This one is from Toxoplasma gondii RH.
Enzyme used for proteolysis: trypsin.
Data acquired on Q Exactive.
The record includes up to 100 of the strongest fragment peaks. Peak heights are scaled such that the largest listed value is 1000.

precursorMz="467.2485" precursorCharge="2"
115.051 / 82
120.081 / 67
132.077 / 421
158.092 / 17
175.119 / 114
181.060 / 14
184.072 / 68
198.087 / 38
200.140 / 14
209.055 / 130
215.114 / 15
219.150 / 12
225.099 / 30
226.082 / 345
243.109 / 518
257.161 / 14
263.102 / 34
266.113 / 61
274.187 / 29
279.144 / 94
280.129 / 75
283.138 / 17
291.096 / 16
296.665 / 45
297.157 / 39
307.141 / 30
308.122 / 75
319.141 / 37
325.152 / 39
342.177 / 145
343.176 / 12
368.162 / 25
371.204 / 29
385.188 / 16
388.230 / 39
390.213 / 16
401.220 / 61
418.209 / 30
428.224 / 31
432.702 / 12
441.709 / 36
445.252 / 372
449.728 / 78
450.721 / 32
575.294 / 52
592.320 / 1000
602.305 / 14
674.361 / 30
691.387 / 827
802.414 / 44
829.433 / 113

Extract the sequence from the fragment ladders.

Since the precursor at m/z 467.2485 has charge 2+, its neutral mass is 932.482 Da.

y ladder as read from the C-terminus, with water plus a proton (19.018) as the base:
y1 175.119: +156.101 = R
y2 274.187: +99.068 = V
y3 388.230: +114.043 = N
y4 445.252: +57.022 = G
y5 592.320: +147.068 = F
y6 691.387: +99.067 = V
Mass difference, last y ion to MH+: 242.10 = maybe N + Q; order not shown

Reading the b ions from the N-terminus, with a proton (1.007) as the start:
b2 243.109: +242.102 = maybe N + Q; order not shown
b3 342.177: +99.068 = V

The steps fix (242.102 Da)VFGNVR, where a mass stands for residues that they leave open.

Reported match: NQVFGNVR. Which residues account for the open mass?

- NQ: calculated 242.102, observed 242.102
Peptide mass: 932.483 Da (calculated).

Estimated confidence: high, 99%
Fragment assignments:
175.119	y1+
274.187	y2+
388.230	y3+
445.252	y4+
592.320	y5+
296.665	y5++
691.387	y6+
243.109	b2+
342.177	b3+
158.092	y1-NH3+
257.161	y2-NH3+
371.204	y3-NH3+
428.224	y4-NH3+
575.294	y5-NH3+
674.361	y6-NH3+
802.414	y7-NH3+
225.099	b2-H2O+
226.082	b2-NH3+
325.152	b3-NH3+
215.114	a2+
319.141	int. FGN
418.209	int. VFGN
120.081	imm F